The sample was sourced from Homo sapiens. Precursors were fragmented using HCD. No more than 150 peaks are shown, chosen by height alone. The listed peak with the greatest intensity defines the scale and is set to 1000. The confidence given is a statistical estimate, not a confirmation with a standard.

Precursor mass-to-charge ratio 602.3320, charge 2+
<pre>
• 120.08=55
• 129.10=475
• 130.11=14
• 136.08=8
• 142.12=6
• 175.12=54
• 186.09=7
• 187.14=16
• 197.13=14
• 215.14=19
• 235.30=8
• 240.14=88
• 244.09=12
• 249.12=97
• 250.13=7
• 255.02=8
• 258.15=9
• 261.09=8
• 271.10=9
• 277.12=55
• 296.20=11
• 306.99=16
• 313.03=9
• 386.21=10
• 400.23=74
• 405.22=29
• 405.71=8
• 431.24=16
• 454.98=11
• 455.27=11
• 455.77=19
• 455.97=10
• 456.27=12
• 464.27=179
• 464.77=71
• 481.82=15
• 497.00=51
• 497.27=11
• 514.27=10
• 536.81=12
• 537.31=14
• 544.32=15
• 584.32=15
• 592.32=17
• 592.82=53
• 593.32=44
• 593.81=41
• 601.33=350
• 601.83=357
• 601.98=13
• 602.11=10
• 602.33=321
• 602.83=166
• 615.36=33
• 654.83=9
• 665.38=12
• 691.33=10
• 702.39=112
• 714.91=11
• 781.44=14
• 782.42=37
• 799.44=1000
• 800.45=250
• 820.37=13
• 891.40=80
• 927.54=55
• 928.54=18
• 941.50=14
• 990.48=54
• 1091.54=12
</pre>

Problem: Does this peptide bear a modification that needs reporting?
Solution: Negative.

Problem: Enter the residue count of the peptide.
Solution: Peptide length = 10 residues.

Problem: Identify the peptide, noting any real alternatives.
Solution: FEKPSAIQQR
Confidence: confident, 99%

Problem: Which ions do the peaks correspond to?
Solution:
- y1, 175.12
- y3, 431.24
- y4, 544.32
- y5, 615.36
- y6, 702.39
- y7, 799.44
- y7^2+, 400.23
- y8, 927.54
- y8^2+, 464.27
- b2, 277.12
- b3, 405.22
- y7-18, 781.44
- y7-17, 782.42
- y8-18^2+, 455.27
- a2, 249.12
- p^2+, 602.33
- int(EK-18), 240.14
- int(EK), 258.15
- imm F, 120.08
- a2 isotope, 250.13
- y8^2+ isotope, 464.77
- p^2+ isotope, 602.83
- y7 isotope, 800.45
- y8 isotope, 928.54

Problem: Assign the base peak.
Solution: Assignment for m/z 799.44: y7, i.e. the last 7 residues (PSAIQQR), charge 1+.